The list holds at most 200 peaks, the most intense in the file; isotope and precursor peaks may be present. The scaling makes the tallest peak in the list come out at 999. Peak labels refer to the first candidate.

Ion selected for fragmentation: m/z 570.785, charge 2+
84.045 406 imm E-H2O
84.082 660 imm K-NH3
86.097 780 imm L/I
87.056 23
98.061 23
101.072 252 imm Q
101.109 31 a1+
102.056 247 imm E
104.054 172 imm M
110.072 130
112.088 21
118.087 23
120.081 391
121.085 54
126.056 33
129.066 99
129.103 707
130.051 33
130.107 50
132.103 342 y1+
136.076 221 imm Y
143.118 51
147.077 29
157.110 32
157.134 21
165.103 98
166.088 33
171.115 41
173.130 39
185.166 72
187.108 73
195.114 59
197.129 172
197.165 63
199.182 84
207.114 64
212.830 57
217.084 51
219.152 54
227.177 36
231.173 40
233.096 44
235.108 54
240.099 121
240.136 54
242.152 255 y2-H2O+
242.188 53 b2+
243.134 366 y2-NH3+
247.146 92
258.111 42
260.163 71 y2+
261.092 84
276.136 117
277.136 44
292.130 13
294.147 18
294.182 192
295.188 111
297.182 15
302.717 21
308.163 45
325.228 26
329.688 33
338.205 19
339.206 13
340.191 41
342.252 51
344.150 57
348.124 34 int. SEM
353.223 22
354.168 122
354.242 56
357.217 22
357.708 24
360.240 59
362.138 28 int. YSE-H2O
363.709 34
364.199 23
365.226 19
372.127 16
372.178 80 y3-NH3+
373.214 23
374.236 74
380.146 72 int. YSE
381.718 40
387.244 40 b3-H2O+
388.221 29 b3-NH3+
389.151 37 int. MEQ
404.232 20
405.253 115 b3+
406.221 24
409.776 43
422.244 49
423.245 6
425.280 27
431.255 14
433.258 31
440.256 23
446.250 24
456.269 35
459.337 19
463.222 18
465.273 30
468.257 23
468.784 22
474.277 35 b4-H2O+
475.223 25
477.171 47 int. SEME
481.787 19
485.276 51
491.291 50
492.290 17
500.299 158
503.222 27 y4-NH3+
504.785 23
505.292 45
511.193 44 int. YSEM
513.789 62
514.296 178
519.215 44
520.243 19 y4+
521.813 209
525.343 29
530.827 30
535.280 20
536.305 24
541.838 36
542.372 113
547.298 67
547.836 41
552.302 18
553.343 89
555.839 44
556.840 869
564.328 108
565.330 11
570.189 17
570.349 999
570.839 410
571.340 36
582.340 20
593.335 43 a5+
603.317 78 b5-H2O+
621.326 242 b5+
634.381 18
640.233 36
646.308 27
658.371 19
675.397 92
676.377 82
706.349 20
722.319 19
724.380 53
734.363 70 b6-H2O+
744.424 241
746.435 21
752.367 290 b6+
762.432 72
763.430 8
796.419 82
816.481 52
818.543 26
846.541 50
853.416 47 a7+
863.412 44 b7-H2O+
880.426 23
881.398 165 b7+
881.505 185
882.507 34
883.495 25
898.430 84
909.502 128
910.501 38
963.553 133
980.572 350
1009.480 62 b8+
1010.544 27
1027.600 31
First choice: KLYSEMEQL
Probability correct: 99%
Close rivals: nothing close
Calculated mass: 1139.5533 Da
Share of listed intensity explained: 34%
Bond coverage: 6 of 8
Protein's organism: Homo sapiens
Precursor neutral mass: 1139.555 Da
Order not fixed by the main ion series: K1-L2, S4-E5

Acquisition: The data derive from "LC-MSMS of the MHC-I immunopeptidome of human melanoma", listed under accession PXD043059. The analysed material came from Homo sapiens. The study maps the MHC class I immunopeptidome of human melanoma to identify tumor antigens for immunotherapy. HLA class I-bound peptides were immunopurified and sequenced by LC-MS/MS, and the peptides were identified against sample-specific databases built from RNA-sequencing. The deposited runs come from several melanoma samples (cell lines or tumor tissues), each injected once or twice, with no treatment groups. Sample details: extract: MHC class I immunoprecipitated peptides. The peptides under study were measured in the absence of a protease digestion step. Instrument of acquisition: orbitrap.